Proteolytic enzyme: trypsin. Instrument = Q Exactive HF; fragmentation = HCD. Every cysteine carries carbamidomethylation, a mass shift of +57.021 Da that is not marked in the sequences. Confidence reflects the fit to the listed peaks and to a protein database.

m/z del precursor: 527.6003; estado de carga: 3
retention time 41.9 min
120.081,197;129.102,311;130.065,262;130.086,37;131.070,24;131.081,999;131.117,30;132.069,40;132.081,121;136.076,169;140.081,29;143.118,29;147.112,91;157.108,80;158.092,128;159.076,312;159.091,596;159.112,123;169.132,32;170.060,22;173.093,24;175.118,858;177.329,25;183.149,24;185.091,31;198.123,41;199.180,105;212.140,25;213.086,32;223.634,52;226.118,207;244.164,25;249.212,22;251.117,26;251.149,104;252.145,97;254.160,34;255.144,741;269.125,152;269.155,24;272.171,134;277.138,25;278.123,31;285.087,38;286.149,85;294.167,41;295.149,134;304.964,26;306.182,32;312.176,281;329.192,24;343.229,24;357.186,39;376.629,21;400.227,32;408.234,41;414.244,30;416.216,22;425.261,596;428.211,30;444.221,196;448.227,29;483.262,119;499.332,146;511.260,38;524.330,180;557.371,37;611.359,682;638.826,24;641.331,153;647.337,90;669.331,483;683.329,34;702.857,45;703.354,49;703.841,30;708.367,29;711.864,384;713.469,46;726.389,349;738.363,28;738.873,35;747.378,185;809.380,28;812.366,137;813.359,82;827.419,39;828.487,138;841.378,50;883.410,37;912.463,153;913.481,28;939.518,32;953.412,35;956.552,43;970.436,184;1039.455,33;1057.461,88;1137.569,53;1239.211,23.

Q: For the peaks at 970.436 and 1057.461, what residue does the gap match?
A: Peak-to-peak difference 87.025; matches serine (S), residue mass 87.032.

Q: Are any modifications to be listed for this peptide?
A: No modification to report.

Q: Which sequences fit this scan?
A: SAERPQWDSVLHR
P(correct): 99%

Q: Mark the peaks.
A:
a2 131.081
y1-H2O 157.108
y1-NH3 158.092
b2 159.076
Imm-W 159.091
y1 175.118
PQ-CO internal 198.123
PQ internal 226.118
LH internal 251.149
RP internal 254.160
ER internal 286.149
y2-H2O 294.167
y2-NH3 295.149
y5 2+ 306.182
y2 312.176
AER internal 357.186
y3-NH3 408.234
y3 425.261
b7 2+ 428.211
b4 444.221
y7-NH3 2+ 448.227
ERPQ internal 511.260
y4 524.330
y5 611.359
y10-NH3 2+ 638.826
a6 641.331
y10 2+ 647.337
b6 669.331
y11-H2O 2+ 702.857
y11-NH3 2+ 703.354
b12 2+ 703.841
y6-H2O 708.367
y11 2+ 711.864
y6 726.389
y12-NH3 2+ 738.873
y12 2+ 747.378
y7 912.463
b8-NH3 953.412
b8 970.436
b9-H2O 1039.455
b9 1057.461
y9 1137.569